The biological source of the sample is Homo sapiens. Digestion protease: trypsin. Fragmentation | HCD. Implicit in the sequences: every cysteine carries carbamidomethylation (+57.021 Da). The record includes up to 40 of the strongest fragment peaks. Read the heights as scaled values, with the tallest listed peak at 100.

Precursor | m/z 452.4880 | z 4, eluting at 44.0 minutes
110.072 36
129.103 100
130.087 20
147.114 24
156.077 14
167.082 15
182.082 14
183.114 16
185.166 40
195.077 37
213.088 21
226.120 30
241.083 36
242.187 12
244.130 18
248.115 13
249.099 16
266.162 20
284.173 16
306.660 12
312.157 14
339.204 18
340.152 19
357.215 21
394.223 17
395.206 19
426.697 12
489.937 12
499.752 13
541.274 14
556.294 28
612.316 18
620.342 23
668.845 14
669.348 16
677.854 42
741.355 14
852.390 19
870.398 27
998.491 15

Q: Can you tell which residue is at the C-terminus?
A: K, that is, lysine.

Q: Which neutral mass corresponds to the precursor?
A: By the relation M = (m/z − 1.00728) × 4, M is 1805.923 Da.

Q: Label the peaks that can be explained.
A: 147.114 (y1 +K); 284.173 (y2 +H); 541.274 (y4 +EQ); 612.316 (y5 +A); 306.660 (y5++); 741.355 (y6 +E); 870.398 (y7 +E); 998.491 (y8 +K); 499.752 (y8++); 556.294 (y9++ +L); 620.342 (y10++ +K); 677.854 (y11++ +D); 489.937 (y12+++ +I); 241.083 (b2 +(-17.03)-QE); 340.152 (b3 +V); 129.103 (y1-H2O); 130.087 (y1-NH3); 266.162 (y2-H2O); 394.223 (y3-H2O); 395.206 (y3-NH3); 852.390 (y7-H2O); 426.697 (y7-H2O++); 668.845 (y11-H2O++); 669.348 (y11-NH3++); 213.088 (a2); 312.157 (a3); 242.187 (internal KL); 244.130 (internal DK); 357.215 (internal IDK); 110.072 (immonium H)

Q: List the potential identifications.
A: (-17.03)-QEVIDKLKEEAEQHK
P(correct): 0.99

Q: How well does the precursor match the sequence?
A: Compared with the calculated m/z (452.4863), the error amounts to +3.8 ppm.

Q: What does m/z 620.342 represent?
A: The ion y10++ accounts for m/z 620.342: the last 10 residues (KLKEEAEQHK), charge 2+.

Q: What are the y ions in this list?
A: y1, y2, y4, y5, y6, y7, y8, y9, y10, y11 and y12.

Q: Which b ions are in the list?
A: b2 and b3.